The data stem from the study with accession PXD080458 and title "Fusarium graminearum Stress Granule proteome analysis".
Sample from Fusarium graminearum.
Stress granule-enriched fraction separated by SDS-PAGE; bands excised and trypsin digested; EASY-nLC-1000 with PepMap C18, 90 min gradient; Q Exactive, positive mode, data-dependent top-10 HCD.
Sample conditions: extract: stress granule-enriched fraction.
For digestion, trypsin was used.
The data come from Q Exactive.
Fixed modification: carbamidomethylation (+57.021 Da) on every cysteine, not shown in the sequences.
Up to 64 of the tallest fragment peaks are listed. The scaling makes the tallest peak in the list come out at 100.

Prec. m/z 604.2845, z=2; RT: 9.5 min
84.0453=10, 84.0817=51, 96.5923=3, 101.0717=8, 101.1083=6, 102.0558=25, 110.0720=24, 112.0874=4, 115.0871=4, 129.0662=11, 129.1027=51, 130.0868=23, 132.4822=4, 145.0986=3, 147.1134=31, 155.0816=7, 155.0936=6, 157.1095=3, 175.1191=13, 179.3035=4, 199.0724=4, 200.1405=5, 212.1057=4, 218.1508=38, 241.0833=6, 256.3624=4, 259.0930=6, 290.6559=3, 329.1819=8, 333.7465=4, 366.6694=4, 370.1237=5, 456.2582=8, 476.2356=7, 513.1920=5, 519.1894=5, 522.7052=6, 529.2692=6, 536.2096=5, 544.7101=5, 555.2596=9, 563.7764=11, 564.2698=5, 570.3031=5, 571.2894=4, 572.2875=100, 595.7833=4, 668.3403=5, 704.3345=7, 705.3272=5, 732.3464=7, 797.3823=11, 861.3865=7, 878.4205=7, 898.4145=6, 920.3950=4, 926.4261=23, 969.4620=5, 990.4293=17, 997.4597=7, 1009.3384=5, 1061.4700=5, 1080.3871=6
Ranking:
  RVAEM[+15.9949]EEEAK (99%)
Theoretical neutral mass: 1206.5551 Da
Intensity explained: 66%
Backbone bonds with an ion: 5 of 9
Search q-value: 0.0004
Protein's organism: Gibberella zeae
Observed mass: 1206.554 Da
Peak labels:
84.0453,imm(E-H2O)
84.0817,imm(K-NH3)
101.1083,imm(K)
102.0558,imm(E)
112.0874,imm(R-NH3)
129.1027,y1-H2O
130.0868,y1-NH3
147.1134,y1
200.1405,y2-H2O
218.1508,y2
329.1819,y3-H2O
366.6694,b6²⁺
456.2582,b4
476.2356,y4
572.2875,precursor-CH4SO²⁺
595.7833,precursor-NH3²⁺
668.3403,b6-CH4SO
732.3464,b6
797.3823,b7-CH4SO
861.3865,b7
926.4261,b8-CH4SO
990.4293,b8
997.4597,b9-CH4SO
1061.4700,b9